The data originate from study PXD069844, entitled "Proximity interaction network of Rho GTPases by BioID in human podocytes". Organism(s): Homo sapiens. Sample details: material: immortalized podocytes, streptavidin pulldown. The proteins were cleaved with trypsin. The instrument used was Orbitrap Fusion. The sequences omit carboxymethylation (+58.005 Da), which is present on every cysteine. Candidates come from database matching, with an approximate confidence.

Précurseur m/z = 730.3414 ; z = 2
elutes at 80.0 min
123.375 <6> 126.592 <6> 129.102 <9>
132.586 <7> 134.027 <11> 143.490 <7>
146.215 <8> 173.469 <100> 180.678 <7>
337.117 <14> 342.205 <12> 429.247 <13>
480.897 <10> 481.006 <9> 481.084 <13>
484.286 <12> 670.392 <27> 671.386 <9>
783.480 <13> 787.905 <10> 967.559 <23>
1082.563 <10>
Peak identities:
429.247,y5
670.392,y8 +GLA
783.480,y9 +L
967.559,y11 +PS
484.286,y11++
129.102,y1-H2O
Best match: ESCDPSLGLAGPGAK
How sure: 90%
Matched intensity: 29%
Bond coverage: 4 of 14
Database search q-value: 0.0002
Source protein: Transforming acidic coiled-coil-containing protein 1 (TACC1, O75410)
Protein positions: 76-90
Species: Homo sapiens
Observed mass: 1458.668 Da